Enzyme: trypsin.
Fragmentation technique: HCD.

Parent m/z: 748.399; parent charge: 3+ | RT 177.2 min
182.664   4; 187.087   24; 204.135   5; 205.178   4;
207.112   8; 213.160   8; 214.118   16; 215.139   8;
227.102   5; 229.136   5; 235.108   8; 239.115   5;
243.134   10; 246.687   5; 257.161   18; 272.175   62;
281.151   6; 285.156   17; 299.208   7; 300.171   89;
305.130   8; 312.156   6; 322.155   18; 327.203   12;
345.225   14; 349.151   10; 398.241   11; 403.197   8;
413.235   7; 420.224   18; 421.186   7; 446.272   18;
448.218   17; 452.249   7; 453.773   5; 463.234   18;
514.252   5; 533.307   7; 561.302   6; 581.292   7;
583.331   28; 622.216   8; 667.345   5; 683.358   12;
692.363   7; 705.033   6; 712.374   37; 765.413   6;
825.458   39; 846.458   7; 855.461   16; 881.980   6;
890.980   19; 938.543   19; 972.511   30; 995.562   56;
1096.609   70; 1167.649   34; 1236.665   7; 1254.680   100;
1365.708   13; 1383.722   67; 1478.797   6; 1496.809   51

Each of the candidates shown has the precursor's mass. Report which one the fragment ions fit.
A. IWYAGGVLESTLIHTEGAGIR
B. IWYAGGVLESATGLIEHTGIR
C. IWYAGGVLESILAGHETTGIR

Answer: B

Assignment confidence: 0.99
What each peak is: internal YA-CO = 207.112; internal VL = 213.160; internal GGV = 214.118; internal LE-CO = 215.139; internal YA = 235.108; internal HT = 239.115; internal LE = 243.134; a2 = 272.175; internal AGGV = 285.156; b2 = 300.171; internal GGVL = 327.203; y3 = 345.225; internal YAGG = 349.151; y7++ = 413.235; internal WYA = 421.186; y4 = 446.272; b3 = 463.234; y5 = 583.331; y13-H2O++ = 683.358; y13++ = 692.363; y6 = 712.374; y7 = 825.458; y17-H2O++ = 846.458; y17++ = 855.461; y18-H2O++ = 881.980; y18++ = 890.980; y8 = 938.543; y19++ = 972.511; y9 = 995.562; y10 = 1096.609; y11 = 1167.649; y12-H2O = 1236.665; y12 = 1254.680; y13-H2O = 1365.708; y13 = 1383.722; y14-H2O = 1478.797; y14 = 1496.809